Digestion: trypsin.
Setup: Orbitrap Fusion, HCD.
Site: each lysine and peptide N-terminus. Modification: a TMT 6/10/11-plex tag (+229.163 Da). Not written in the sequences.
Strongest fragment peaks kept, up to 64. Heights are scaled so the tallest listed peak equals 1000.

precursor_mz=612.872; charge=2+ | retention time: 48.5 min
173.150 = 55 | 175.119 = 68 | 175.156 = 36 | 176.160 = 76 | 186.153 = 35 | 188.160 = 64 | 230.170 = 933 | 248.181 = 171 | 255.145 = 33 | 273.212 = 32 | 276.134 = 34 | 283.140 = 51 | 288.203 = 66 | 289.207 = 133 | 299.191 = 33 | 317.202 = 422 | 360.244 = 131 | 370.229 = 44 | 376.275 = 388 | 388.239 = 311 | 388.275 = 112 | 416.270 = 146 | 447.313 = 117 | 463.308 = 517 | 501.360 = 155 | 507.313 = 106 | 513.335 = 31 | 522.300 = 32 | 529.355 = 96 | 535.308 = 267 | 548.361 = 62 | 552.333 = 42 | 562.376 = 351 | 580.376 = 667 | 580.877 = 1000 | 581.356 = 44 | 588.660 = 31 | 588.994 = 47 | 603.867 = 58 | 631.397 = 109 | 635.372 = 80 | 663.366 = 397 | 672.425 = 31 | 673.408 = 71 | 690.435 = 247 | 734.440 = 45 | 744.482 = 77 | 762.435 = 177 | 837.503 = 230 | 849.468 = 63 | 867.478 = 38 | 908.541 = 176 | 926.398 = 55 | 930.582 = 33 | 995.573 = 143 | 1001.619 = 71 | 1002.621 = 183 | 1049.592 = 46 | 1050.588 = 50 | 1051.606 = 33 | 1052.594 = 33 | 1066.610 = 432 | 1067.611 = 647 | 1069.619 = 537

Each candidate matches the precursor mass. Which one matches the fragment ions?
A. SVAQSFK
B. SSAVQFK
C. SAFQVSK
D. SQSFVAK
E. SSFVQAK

C, i.e. SAFQVSK. b and y ions matched to peaks: 5 for A, 4 for B, 12 for C, 5 for D and 5 for E.

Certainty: confident, 99%
Explained peaks: y1 (376.275); y2 (463.308); y3 (562.376); y4 (690.435); y5 (837.503); y6 (908.541); b1 (317.202); b2 (388.239); b3 (535.308); b4 (663.366); b5 (762.435); b6 (849.468); y4-H2O (672.425); y4-NH3 (673.408); b2-H2O (370.229); a1 (289.207); a2 (360.244); a3 (507.313); a4 (635.372); a5 (734.440); prec-H2O++ (603.867); whole tag (230.170)